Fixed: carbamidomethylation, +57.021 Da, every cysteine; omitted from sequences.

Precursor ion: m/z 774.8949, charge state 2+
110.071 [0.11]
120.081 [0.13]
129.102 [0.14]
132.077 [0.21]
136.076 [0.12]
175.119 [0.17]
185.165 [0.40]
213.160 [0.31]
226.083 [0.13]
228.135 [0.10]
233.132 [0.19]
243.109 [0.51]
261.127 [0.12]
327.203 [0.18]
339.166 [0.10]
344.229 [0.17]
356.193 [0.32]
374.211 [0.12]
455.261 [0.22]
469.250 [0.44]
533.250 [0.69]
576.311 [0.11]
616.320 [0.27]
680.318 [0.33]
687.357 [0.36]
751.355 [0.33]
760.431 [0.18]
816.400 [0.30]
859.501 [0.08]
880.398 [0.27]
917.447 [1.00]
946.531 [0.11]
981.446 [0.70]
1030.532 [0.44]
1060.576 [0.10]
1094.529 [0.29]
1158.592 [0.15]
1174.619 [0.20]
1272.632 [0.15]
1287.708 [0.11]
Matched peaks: 175.119 is y(1) | 533.250 is y(4) | 680.318 is y(5) | 751.355 is y(6) | 880.398 is y(7) | 981.446 is y(8) | 1094.529 is y(9) | 213.160 is b(2) | 327.203 is b(3) | 455.261 is b(4) | 469.250 is y(4)-CH4SO | 616.320 is y(5)-CH4SO | 687.357 is y(6)-CH4SO | 816.400 is y(7)-CH4SO | 917.447 is y(8)-CH4SO | 1030.532 is y(9)-CH4SO | 1158.592 is y(10)-CH4SO | 1272.632 is y(11)-CH4SO | 185.165 is a(2) | 356.193 is int(LNQ) | 120.081 is imm F
Sequences that fit:
1) VLNQLTEAFPNM[Oxidation]R - 99%
PTMs: oxidation on M12 | Chemical formula: C67H109N19O21S | Matched intensity: 72% | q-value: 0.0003
Likely interfering peptide: M[Oxidation]LLNNSVAIVTGGSR, 2+, precursor 774.41. Ions: 261.127 is b(2) | 374.211 is b(3) | 576.311 is y(6) | 760.431 is y(8) | 859.501 is y(9) | 946.531 is y(10) | 1060.576 is y(11) | 1174.619 is y(12) | 1287.708 is y(13)

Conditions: The proteins underwent trypsin digestion. Measured on Orbitrap Exploris 480 (HCD).